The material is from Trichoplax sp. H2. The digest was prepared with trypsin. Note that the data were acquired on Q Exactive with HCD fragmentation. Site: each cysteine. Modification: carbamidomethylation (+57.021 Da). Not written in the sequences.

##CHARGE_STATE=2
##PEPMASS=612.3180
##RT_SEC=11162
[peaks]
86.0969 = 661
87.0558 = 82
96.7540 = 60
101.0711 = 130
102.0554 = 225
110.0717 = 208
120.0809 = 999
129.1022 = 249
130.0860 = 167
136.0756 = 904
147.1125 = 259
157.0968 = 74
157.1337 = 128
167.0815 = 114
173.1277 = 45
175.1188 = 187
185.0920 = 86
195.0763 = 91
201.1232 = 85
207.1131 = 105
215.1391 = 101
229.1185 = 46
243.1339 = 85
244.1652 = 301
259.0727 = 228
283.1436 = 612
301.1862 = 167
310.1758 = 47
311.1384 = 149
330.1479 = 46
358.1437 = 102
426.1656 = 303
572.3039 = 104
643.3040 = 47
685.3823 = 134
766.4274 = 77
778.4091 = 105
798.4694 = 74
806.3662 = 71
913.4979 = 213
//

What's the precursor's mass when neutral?
Evaluating 2 × (m/z − 1.00728) gives 1222.621 Da.

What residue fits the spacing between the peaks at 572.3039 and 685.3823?
Observed 113.0784, residue mass 113.0841, matched to leucine or isoleucine (L/I).

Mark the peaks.
147.11 → y1 +K
244.17 → y2 +P
572.30 → y5 +EAQ
685.38 → y6 +I
798.47 → y7 +L
913.50 → y8 +D
311.14 → b2 +FY
426.17 → b3 +D
129.10 → y1-H2O
130.09 → y1-NH3
283.14 → a2
201.12 → int DL-CO
215.14 → int IE-CO
229.12 → int DL
243.13 → int IE
86.10 → immonium L/I
101.07 → immonium Q
102.06 → immonium E
120.08 → immonium F
136.08 → immonium Y

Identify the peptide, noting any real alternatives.
#1 FYDLIEAQPK (99%)

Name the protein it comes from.
Phosphatidylethanolamine N-methyltransferase (TRIADDRAFT_19455, B3RI13, Trichoplax adhaerens), residues 71 to 80.

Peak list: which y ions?
y1, y2, y5, y6, y7 and y8.